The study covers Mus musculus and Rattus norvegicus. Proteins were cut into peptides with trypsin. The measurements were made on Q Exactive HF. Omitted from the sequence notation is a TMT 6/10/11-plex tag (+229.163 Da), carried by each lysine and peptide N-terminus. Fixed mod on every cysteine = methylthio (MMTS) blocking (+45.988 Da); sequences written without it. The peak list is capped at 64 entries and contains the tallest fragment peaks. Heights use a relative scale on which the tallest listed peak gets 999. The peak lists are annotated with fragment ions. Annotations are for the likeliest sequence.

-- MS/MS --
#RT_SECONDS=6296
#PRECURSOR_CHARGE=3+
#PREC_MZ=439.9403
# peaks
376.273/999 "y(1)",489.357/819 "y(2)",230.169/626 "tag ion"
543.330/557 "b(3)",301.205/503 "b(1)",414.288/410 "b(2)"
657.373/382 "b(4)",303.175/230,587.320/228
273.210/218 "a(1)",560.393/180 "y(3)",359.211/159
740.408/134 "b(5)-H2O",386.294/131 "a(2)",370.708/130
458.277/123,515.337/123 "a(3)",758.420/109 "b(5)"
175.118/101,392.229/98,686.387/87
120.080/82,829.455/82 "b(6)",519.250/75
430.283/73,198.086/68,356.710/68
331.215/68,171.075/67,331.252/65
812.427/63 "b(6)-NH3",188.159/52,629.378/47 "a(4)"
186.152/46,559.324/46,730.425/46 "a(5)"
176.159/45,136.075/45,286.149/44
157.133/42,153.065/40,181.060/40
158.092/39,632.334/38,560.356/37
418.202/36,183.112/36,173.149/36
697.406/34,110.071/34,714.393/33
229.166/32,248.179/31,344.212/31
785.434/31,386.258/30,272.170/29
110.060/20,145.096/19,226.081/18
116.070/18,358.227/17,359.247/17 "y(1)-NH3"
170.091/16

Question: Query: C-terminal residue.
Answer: K, that is, lysine.

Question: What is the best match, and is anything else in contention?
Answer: ALENTAIK
Confidence: 99%

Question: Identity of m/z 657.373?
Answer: Assignment for m/z 657.373: b(4), i.e. the first 4 residues (ALEN), charge 1+.

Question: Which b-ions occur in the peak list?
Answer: b1, b2, b3, b4, b5 and b6.